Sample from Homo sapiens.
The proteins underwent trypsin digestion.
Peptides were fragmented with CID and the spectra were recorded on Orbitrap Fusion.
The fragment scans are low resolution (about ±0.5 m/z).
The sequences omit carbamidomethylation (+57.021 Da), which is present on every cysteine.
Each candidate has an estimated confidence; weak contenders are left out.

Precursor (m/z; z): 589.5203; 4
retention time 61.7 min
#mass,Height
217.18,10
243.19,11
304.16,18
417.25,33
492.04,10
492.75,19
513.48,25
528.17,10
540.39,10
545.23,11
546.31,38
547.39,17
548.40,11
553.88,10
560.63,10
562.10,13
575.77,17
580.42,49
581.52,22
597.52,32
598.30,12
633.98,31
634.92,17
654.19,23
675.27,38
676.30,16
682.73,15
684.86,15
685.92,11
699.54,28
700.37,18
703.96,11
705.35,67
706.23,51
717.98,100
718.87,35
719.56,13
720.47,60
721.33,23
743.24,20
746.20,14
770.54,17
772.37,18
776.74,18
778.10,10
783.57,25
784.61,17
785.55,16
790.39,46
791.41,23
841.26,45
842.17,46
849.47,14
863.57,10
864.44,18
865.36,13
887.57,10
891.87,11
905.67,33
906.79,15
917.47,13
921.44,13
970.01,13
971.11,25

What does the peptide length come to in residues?
It contains 21 residues.

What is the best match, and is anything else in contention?
GALPDKGDLM[Oxidation]HDPAMDEELER (95%)

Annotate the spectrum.
304.16  y2
417.25  y3
546.31  y4
547.39  y4 iso1
633.98  b12^2
675.27  y5
676.30  y5 iso1
705.35  y18^3
717.98  b14^2
772.37  y6-H2O
783.57  b15^2
790.39  y6
791.41  y6 iso1
841.26  b16^2
849.47  b9-H2O
887.57  y15^2
905.67  b17^2
921.44  y7
970.01  b18^2

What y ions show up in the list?
y2, y3, y4, y5, y6, y7, y15 and y18.

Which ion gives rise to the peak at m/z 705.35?
Peak at m/z 705.35, assigned y18^3: the last 18 residues (PDKGDLMHDPAMDEELER), charge 3+.